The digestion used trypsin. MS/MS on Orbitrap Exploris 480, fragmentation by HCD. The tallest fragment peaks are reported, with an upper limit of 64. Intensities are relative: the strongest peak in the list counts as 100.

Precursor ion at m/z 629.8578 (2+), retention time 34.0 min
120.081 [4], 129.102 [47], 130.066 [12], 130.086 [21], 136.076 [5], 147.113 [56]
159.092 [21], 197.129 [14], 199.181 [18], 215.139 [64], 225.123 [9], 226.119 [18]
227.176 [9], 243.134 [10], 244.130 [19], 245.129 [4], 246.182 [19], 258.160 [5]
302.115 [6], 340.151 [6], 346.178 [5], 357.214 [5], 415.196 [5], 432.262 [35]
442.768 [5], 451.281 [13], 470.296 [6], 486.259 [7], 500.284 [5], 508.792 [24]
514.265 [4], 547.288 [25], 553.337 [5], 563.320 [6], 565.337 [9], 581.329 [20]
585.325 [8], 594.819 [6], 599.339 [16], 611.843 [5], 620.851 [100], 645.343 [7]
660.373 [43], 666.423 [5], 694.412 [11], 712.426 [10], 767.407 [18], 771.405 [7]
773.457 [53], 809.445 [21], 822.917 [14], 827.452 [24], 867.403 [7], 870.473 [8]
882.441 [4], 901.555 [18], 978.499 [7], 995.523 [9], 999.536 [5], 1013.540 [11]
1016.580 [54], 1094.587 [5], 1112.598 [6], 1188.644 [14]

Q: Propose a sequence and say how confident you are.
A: EIDKLIDWVK
Match confidence: very strong, 99%

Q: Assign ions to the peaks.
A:
* 620.85 = prec-H2O++
* 215.14 = a2
* 147.11 = y1
* 1016.58 = y8
* 773.46 = y6
* 129.10 = y1-H2O
* 660.37 = y5
* 432.26 = y3
* 547.29 = y4
* 827.45 = b7
* 508.79 = y8++
* 130.09 = y1-NH3
* 159.09 = W immonium
* 809.45 = b7-H2O
* 581.33 = b5-H2O
* 244.13 = int(DK)
* 246.18 = y2
* 199.18 = int(LI-CO)
* 901.56 = y7
* 599.34 = b5
* 451.28 = y7++
* 1013.54 = b8
* 694.41 = b6-H2O
* 712.43 = b6
* 243.13 = b2
* 995.52 = b8-H2O
* 225.12 = b2-H2O
* 227.18 = int(LI)
* 565.34 = y9++
* 486.26 = b4
* 302.12 = int(DW)
* 340.15 = b3-H2O
* 1112.60 = b9
* 470.30 = int(IDKL)
* 1094.59 = b9-H2O
* 500.28 = y8-NH3++
* 415.20 = int(IDW)
* 442.77 = y7-NH3++
* 357.21 = int(IDK)
* 514.27 = int(IDWV)